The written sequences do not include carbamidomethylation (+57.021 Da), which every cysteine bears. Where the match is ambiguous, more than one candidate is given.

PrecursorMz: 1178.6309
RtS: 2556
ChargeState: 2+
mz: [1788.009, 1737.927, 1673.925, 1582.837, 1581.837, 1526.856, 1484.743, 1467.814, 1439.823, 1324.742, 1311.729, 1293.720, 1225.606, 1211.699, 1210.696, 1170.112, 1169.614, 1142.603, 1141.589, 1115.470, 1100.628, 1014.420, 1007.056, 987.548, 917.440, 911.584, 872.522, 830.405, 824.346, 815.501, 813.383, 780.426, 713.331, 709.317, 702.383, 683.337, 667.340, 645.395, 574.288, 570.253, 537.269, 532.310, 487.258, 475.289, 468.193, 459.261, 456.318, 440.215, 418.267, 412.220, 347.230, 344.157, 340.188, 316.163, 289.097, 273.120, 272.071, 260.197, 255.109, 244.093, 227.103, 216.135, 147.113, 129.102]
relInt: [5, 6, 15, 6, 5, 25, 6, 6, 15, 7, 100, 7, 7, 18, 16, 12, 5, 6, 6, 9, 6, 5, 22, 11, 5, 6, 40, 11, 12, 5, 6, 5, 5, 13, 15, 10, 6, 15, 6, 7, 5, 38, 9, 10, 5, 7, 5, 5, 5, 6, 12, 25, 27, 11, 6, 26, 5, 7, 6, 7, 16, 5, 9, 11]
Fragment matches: y1 = 147.113; y2 = 260.197; y3 = 347.230; y4 = 418.267; y5 = 475.289; y6 = 532.310; y7 = 645.395; y9 = 815.501; y10 = 872.522; y11 = 987.548; y12 = 1100.628; y14 = 1311.729; y15 = 1439.823; y16 = 1526.856; y17 = 1673.925; y20++ = 1007.056; b3 = 273.120; b4 = 344.157; b6 = 570.253; b7 = 683.337; b8 = 830.405; b9 = 917.440; b14 = 1484.743; y1-H2O = 129.102; y14-H2O = 1293.720; b3-H2O = 255.109; b8-NH3 = 813.383; a4 = 316.163; precursor-NH3++ = 1170.112; int(SK) = 216.135; int(PE) = 227.103; int(PEL) = 340.188; int(PNID) = 440.215; int(PELF) = 487.258; int(PELFS) = 574.288; int(PELFSK) = 702.383
Peptide call: ASNAPELFSKPNIDGGLIGGASLK (confidence 0.99)
Monoisotopic mass: 2355.2434 Da; Precursor error: +1.6 ppm; Explained intensity: 73%; Cleavages seen: 18 of 23; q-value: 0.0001; Protein match: Triosephosphate isomerase (tpiA, A0A2M8TS90); Species: Prevotella intermedia; Observed mass: 2355.247 Da

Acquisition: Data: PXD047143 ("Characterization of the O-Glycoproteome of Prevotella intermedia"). The material is from Prevotella intermedia ATCC 25611 = DSM 20706. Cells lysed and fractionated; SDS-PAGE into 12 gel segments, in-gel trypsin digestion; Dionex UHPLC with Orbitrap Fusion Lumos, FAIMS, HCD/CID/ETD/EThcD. Conditions of this sample: strain: ATCC 25611. Peptides were generated by digestion with trypsin. The mass spectrometer was Orbitrap Fusion Lumos.